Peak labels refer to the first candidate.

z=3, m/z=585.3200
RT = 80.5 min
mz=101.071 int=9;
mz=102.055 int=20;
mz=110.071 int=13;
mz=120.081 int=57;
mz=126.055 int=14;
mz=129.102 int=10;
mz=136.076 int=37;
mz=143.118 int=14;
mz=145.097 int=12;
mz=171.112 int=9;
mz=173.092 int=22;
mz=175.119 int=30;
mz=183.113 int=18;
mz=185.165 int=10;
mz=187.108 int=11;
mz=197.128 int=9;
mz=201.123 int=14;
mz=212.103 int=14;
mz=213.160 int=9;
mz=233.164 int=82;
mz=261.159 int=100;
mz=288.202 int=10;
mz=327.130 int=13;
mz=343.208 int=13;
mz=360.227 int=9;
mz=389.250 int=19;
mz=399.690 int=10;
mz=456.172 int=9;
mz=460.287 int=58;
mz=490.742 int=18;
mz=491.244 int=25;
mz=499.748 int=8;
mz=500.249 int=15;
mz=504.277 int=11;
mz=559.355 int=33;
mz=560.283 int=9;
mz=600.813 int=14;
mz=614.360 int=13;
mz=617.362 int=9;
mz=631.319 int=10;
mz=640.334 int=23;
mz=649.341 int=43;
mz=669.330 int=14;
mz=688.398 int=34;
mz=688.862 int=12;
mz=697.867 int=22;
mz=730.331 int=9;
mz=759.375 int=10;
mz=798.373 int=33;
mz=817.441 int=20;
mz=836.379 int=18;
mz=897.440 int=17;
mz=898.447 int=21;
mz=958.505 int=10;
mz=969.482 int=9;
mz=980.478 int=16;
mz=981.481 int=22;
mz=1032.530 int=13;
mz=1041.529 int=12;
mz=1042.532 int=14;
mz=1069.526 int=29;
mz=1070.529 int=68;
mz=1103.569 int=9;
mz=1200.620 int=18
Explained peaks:
y1+ +R 175.119
y2+ +I 288.202
y3+ +T 389.250
y4+ +A 460.287
y5+ +V 559.355
y6+ +E 688.398
y7+ +E 817.441
y10+ +GGT 1032.530
y11+ +A 1103.569
y12+ +P 1200.620
y12++ 600.813
y13++ +P 649.341
y14++ +P 697.867
b2+ +FL 261.159
b3+ +V 360.227
y13-H2O++ 640.334
y14-H2O++ 688.862
a2+ 233.164
internal VA-CO 143.118
internal AT-CO 145.097
internal VA 171.112
internal AT 173.092
internal LV-CO 185.165
internal VP 197.128
internal LV 213.160
imm E 102.055
imm F 120.081
Proposed peptide: FLVPPPAGGTEEVATIR, 99%
Mods: none; Elemental formula: C80H128N20O24; Monoisotopic mass: 1752.9410 Da; Bond coverage: 13 of 16; Protein: Alpha-2-macroglobulin-like protein 1 (A2ML1, A8K2U0); Protein positions: 81-97; Taxon: Homo sapiens; Precursor neutral mass: 1752.938 Da

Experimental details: The sample derives from Homo sapiens. The sample: material: saliva; clinical group: healthy; fraction: 8. Fragmented by HCD.